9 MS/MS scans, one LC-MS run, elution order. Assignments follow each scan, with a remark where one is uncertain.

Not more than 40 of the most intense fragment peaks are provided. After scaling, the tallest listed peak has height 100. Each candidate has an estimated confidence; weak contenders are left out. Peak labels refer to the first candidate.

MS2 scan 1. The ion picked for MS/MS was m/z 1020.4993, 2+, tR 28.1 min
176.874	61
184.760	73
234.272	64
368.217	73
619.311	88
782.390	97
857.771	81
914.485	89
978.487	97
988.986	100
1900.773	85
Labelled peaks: y5 at 619.311, y6 at 782.390, y8 at 978.487
Call: VSGTTSNGETKPVYPVM[+15.9949]EK
ID confidence: about even

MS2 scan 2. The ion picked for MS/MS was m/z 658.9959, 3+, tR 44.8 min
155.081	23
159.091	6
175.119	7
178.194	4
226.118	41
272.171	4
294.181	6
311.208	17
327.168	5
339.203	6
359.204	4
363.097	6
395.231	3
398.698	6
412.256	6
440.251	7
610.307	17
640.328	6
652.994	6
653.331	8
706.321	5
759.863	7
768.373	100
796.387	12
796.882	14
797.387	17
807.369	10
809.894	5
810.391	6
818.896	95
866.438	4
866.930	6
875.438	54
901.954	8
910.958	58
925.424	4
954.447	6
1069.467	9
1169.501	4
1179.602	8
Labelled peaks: y1 at 175.119, y2 at 272.171, y3 at 359.204, y6 at 610.307, y7 at 796.387, y7^2 at 398.698, y8 at 925.424, y10 at 1169.501, y13^2 at 768.373, y14^2 at 818.896, y15^2 at 875.438, y16^2 at 910.958, b2 at 155.081, b3 at 226.118, b4 at 339.203, b5 at 440.251, b11 at 1179.602, y13-NH3^2 at 759.863, y14-H2O^2 at 809.894, y15-H2O^2 at 866.438, y15-NH3^2 at 866.930, y16-H2O^2 at 901.954, b8-NH3^2 at 395.231, a4 at 311.208, a5 at 412.256, precursor-H2O^3 at 652.994, imm. W at 159.091, precursor-H2O^3 M+1 at 653.331, y14-H2O^2 M+1 at 810.391
Call: GPALTPIRDEEWGGHSPR
ID confidence: almost certain
Protein's organism: Homo sapiens

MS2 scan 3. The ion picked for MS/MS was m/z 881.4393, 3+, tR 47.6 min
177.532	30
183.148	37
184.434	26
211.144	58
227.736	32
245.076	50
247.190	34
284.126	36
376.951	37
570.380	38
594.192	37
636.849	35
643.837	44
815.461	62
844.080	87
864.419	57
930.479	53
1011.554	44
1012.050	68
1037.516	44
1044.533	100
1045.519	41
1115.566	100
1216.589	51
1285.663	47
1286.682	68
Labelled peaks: y5 at 570.380, y7 at 815.461, y8 at 930.479, y9 at 1044.533, y10 at 1115.566, y22^2 at 1216.589, b2 at 211.144, a2 at 183.148
Call: IPTLVDKETNTDEAANDNMAVRPK
ID confidence: highly likely
Protein's organism: Homo sapiens

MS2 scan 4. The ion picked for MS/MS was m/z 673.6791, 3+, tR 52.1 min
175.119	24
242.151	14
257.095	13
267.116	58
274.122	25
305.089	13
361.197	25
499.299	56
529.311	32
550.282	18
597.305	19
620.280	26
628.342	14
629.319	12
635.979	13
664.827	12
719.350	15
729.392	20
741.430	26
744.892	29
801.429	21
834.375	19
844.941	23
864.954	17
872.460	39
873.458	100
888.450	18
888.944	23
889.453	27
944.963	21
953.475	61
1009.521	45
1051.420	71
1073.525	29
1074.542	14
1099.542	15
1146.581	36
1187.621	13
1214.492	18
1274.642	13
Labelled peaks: y1 at 175.119, y4 at 499.299, y5 at 628.342, y6 at 741.430, y7 at 872.460, y8 at 1009.521, y9 at 1146.581, y10 at 1274.642, y12^2 at 744.892, y13^2 at 801.429, y14^2 at 844.941, y16^2 at 953.475, b2 at 274.122, b8 at 873.458, y10-NH3^2 at 629.319, y15-NH3^2 at 864.954, y16-NH3^2 at 944.963, int(LQ) at 242.151, int(C[+57.0215]GS) at 305.089
Call: IC[+57.0215]GSLTLQHHMLEPVQR
ID confidence: almost certain
Protein's organism: Homo sapiens

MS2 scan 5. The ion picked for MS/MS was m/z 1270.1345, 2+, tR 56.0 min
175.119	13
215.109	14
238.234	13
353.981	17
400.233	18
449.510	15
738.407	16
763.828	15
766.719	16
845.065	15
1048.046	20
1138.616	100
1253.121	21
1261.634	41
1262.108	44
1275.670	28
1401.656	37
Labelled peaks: y1 at 175.119, y3 at 400.233, y11 at 1138.616, y12 at 1275.670, y19^2 at 1048.046, b12 at 1401.656, precursor-NH3^2 at 1261.634
Call: AMNQPLNHMNLHPAVSSTPVPQR
ID confidence: about even

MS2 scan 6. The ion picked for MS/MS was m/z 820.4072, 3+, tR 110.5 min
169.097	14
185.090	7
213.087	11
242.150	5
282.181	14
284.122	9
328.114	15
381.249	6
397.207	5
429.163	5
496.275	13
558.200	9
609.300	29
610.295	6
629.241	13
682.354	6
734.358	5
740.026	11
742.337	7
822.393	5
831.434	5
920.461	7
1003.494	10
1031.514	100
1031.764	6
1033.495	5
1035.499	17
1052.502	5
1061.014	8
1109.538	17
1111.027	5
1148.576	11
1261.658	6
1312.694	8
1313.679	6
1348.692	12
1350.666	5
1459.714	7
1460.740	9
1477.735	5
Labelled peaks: y5 at 682.354, y7 at 920.461, y8 at 1035.499, y9 at 1148.576, y10 at 1261.658, y11 at 1348.692, y17^2 at 1003.494, y18^2 at 1061.014, y19^2 at 1109.538, y19^3 at 740.026, b3 at 242.150, y12-NH3 at 1459.714, y18-NH3^2 at 1052.502, int(ALP) at 282.181, int(PDD) at 328.114, int(ALPD) at 397.207, int(PDDT) at 429.163, int(PDDTE) at 558.200, int(PDDTEA) at 629.241
Call: GALPDDTEALQSLIDTHKEFMK
ID confidence: highly likely
Protein's organism: Homo sapiens
Probably mixed in: VLDPAIPIPDPYSSR (2+), giving b5 at 496.275, y5 at 609.300, y9 at 1031.514, y12 at 1312.694

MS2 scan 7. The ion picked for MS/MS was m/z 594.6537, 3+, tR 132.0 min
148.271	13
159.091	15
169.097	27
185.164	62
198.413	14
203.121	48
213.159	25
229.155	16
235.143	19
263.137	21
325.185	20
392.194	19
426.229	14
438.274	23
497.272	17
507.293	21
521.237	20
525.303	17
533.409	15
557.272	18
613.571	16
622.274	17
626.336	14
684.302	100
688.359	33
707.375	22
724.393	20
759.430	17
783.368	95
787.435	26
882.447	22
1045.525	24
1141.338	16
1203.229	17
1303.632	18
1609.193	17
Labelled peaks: y3 at 392.194, y4 at 521.237, y5 at 684.302, y6 at 783.368, b2 at 213.159, a2 at 185.164, int(PAVG) at 325.185, int(PAVGIS) at 525.303
Call: VLPAVGISYVVYENMK
ID confidence: highly likely
Protein's organism: Homo sapiens

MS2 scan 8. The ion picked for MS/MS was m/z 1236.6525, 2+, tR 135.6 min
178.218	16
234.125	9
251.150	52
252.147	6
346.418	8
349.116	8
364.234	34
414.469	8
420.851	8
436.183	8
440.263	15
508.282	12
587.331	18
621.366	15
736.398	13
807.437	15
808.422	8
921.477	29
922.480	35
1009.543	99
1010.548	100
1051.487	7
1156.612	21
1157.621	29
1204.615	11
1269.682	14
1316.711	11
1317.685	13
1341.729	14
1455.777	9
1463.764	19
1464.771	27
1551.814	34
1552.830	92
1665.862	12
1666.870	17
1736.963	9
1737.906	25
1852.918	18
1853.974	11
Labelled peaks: y4 at 440.263, y5 at 587.331, y9 at 1009.543, y10 at 1156.612, y11 at 1269.682, y14 at 1551.814, y15 at 1665.862, b2 at 251.150, b3 at 364.234, b5 at 508.282, b6 at 621.366, b7 at 736.398, b8 at 807.437, b9 at 921.477, b13 at 1316.711, b14 at 1463.764, y9 M+1 at 1010.548, y10 M+1 at 1157.621, b14 M+1 at 1464.771, y15 M+1 at 1666.870
Call: LHLSGIDANPNALFPPVEFPAPR
ID confidence: almost certain
Protein's organism: Homo sapiens

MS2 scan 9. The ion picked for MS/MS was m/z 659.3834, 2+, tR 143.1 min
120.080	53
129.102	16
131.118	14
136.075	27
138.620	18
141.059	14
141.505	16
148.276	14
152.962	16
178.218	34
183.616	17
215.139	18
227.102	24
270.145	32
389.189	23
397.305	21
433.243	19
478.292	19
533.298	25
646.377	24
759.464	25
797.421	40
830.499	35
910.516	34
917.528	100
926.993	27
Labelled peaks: y5 at 533.298, y6 at 646.377, y7 at 759.464, y8 at 830.499, y9 at 917.528, y1-H2O at 129.102, b3-H2O at 270.145
Call: SSLLSALLGELSK
ID confidence: highly likely
Protein's organism: Homo sapiens

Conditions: Sample from Homo sapiens. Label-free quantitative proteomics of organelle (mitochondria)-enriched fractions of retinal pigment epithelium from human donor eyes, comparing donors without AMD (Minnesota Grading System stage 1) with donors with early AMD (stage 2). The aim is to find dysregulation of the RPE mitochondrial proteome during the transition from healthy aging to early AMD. Experimental condition: material: retinal pigment epithelium, organelle-enriched fraction; clinical group: early AMD (Minnesota Grading System stage 2). Proteolysis was carried out with trypsin. The instrument was Orbitrap Fusion Lumos.